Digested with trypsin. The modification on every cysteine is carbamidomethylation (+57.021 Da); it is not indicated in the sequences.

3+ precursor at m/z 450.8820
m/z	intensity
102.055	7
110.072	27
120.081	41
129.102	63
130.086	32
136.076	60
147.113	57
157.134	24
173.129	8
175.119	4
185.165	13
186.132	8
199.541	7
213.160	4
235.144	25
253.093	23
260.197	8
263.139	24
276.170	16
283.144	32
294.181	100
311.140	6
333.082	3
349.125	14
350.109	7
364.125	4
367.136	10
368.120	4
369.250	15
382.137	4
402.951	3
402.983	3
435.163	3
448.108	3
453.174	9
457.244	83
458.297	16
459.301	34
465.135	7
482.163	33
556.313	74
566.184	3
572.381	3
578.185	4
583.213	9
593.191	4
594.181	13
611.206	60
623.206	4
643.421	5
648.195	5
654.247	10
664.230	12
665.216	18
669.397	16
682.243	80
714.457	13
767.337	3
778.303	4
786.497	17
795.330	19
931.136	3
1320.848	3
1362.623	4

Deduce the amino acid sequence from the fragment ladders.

The precursor at m/z 450.8820 with charge 3+ has a neutral mass of 1349.624 Da.

y series, read from the C-terminus, beginning at water plus a proton (19.018):
y1 147.113: +128.095 = K
y2 294.181: +147.068 = F
y3 457.244: +163.063 = Y
y4 556.313: +99.069 = V
y5 669.397: +113.084 = L/I
Last y ion to whole peptide (MH+): 681.23 = a gap of unknown composition

The b ladder begins at 1.007 (a proton) and is read from the N-terminus:
b? 367.136: +366.129 = a gap of unknown composition
b? 482.163: +115.027 = D
b? 611.206: +129.043 = E
b? 682.243: +71.037 = A
b? 795.330: +113.087 = L/I

These steps get as far as (366.129 Da)DEALVYFK, leaving the gaps open. Any L could be I.

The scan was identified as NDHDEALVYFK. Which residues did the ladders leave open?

NDH weighs 366.129, for the gap of 366.129.
Total: 1349.625 Da calculated, 1349.624 Da from the precursor.

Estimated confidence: confident, 99%
Annotation:
147.113: y(1)
294.181: y(2)
457.244: y(3)
556.313: y(4)
669.397: y(5)
367.136: b(3)
482.163: b(4)
611.206: b(5)
682.243: b(6)
795.330: b(7)
129.102: y(1)-H2O
130.086: y(1)-NH3
276.170: y(2)-H2O
349.125: b(3)-H2O
350.109: b(3)-NH3
465.135: b(4)-NH3
593.191: b(5)-H2O
594.181: b(5)-NH3
664.230: b(6)-H2O
665.216: b(6)-NH3
778.303: b(7)-NH3
583.213: a(5)
654.247: a(6)
767.337: a(7)
185.165: internal LV-CO
213.160: internal LV
235.144: internal VY-CO
253.093: internal DH
263.139: internal VY
283.144: internal YF-CO
311.140: internal YF
364.125: internal HDE-H2O
368.120: internal DHD
382.137: internal HDE
453.174: internal HDEA
102.055: immonium E
110.072: immonium H
120.081: immonium F
136.076: immonium Y